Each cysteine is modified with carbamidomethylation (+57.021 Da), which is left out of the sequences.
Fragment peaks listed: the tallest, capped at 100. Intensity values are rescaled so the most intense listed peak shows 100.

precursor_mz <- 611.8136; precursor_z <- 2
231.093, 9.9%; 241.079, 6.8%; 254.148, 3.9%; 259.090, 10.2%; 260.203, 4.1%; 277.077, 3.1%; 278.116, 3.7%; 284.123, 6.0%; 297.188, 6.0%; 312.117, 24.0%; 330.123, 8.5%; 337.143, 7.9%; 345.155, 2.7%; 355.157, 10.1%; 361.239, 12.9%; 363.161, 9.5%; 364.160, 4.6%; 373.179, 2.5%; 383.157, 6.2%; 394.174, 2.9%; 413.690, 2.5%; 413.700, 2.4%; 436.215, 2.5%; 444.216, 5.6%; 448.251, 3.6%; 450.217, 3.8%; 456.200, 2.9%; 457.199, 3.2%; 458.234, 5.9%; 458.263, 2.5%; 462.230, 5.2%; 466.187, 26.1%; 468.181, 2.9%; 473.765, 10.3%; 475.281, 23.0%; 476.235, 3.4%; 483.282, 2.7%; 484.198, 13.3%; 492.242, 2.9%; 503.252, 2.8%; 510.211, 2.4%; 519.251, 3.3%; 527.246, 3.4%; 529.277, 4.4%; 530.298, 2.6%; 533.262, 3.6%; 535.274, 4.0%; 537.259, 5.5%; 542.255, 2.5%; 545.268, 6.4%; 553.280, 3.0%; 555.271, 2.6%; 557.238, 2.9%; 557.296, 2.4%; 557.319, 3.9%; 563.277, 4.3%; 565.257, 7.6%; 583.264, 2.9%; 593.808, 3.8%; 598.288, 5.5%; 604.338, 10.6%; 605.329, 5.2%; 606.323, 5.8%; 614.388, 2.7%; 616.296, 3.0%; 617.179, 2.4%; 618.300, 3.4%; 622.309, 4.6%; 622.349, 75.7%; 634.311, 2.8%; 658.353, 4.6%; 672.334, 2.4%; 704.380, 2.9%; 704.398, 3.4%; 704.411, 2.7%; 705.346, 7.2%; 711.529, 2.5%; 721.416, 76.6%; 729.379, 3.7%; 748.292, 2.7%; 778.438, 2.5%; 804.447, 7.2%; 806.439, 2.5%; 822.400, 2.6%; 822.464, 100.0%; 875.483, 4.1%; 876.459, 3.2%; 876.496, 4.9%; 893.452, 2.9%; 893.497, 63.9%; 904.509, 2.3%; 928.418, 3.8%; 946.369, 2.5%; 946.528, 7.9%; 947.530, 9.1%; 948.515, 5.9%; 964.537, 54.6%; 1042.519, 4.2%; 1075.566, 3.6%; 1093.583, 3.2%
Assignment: EEAATVFNTLK, confident, 99%
Error: -9.4 ppm
Share of listed intensity explained: 66%
Backbone bonds with an ion: 8 of 10
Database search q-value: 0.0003
Residues whose order the peaks leave open: T9-K11
Peak identities: a2+ at 231.093, b2-H2O+ at 241.079, b2+ at 259.090, b3-H2O+ at 312.117, b3+ at 330.123, FNT-H2O internal at 345.155, y3+ at 361.239, FNT internal at 363.161, b4-H2O+ at 383.157, TVFN internal at 462.230, y9-H2O++ at 473.765, y4+ at 475.281, b5-H2O+ at 484.198, b6-H2O+ at 583.264, y5-H2O+ at 604.338, y5-NH3+ at 605.329, y5+ at 622.349, y6+ at 721.416, y7-H2O+ at 804.447, y7+ at 822.464, y8-H2O+ at 875.483, y8+ at 893.497, y9-H2O+ at 946.528, y9-H2O+ 13C at 947.530, y9+ at 964.537, y10-H2O+ at 1075.566, y10+ at 1093.583

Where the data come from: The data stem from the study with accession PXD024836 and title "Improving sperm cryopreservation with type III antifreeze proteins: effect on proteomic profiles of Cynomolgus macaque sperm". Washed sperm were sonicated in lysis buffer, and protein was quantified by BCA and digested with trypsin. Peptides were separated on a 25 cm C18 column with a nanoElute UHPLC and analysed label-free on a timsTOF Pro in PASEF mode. Experimental condition: organism: Macaca fascicularis; material: sperm. Proteolytic enzyme: trypsin. Spectrometer: timsTOF Pro.